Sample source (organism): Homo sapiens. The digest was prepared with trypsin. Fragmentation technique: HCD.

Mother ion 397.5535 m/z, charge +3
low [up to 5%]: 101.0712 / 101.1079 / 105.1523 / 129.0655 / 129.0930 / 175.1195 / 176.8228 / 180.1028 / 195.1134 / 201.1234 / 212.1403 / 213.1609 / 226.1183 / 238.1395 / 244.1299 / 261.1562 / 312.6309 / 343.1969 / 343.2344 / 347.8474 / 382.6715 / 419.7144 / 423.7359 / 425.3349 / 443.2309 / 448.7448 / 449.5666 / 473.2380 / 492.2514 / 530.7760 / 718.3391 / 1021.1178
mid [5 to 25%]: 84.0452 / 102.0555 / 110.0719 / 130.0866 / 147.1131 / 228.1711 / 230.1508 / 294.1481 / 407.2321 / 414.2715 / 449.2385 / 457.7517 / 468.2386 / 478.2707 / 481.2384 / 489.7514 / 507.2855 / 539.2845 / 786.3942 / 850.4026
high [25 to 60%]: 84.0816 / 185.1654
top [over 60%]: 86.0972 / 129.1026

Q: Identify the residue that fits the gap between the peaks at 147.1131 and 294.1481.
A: The gap equals 147.0350 and corresponds to methionine (M) with oxidation, which has a residue mass of 147.0354.

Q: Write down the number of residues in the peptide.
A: 10 residues.

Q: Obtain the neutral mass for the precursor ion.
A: 1189.639 Da = 3 × (m/z − 1.00728).

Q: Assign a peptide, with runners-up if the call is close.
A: LVKDQEALM[+15.9949]K
Confidence: almost certain

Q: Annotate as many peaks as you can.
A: 84.0452: E-H2O immonium, 84.0816: K-NH3 immonium, 86.0972: L/I immonium, 101.0712: Q immonium, 101.1079: K immonium, 102.0555: E immonium, 129.1026: y1-H2O, 130.0866: y1-NH3, 147.1131: y1, 185.1654: a2, 213.1609: b2, 228.1711: int VK, 230.1508: y2-CH4SO, 244.1299: int KD, 294.1481: y2, 343.1969: int VKD, 343.2344: y3-CH4SO, 407.2321: y3, 414.2715: y4-CH4SO, 457.7517: y8-CH4SO^2, 478.2707: y4, 481.2384: y8-NH3^2, 489.7514: y8^2, 507.2855: y9-CH4SO^2, 530.7760: y9-NH3^2, 539.2845: y9^2, 718.3391: y6-NH3, 850.4026: y7